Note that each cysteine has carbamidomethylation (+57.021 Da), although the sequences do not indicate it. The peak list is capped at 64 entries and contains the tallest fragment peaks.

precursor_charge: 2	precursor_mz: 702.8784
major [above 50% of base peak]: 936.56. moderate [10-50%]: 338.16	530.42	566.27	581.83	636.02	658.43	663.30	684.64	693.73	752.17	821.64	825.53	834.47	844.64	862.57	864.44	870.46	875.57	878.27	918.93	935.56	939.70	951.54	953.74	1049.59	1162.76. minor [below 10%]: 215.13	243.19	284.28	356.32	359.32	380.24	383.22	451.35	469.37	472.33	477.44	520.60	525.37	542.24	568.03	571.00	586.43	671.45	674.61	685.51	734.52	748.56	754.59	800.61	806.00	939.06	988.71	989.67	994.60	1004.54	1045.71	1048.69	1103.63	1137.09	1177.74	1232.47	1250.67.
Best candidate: ELLLDYQFVEK(+8) (99%)
Mods: a heavy SILAC label on K11 | Elemental formula: C60[13C]6H101N11[15N]2O20 | Monoisotopic mass: 1403.7428 Da | Cleavages seen: 9 of 10 | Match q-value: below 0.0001 | From protein: NADH-dependent flavin oxidoreductase (NWMN_0826, A0A0H3KBS1) | Location: 322-332 | Protein's organism: Staphylococcus aureus | Observed mass: 1403.742 Da | Order taken from the database: E1-L2
Interpreted peaks:
  284.28 y2 +EK(+8)
  383.22 y3 +V
  530.42 y4 +F
  658.43 y5 +Q
  821.64 y6 +Y
  936.56 y7 +D
  1049.59 y8 +L
  525.37 y8 2+
  1162.76 y9 +L
  581.83 y9 2+
  243.19 b2 +EL
  356.32 b3 +L
  469.37 b4 +L
  875.57 b7 +DYQ
  1250.67 b10 +FVE
  338.16 b3-H2O
  451.35 b4-H2O
  1004.54 b8-H2O
  1103.63 b9-H2O
  215.13 a2
  994.60 a8

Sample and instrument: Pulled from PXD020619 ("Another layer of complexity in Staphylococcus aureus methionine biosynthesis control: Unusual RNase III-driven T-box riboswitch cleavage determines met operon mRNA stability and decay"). The sample under study is from Staphylococcus aureus subsp. aureus str. Newman. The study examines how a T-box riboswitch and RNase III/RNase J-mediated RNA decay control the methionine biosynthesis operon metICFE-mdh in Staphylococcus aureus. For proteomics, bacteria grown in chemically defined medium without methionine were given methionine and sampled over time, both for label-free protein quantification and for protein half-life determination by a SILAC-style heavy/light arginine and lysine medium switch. Sample conditions: strain: Newman; material: cells; medium: chemically defined medium without methionine; treatment: methionine addition after methionine deprivation; dose: 10 mM methionine. The protease used was trypsin. Fragment m/z values are accurate only to about 0.5.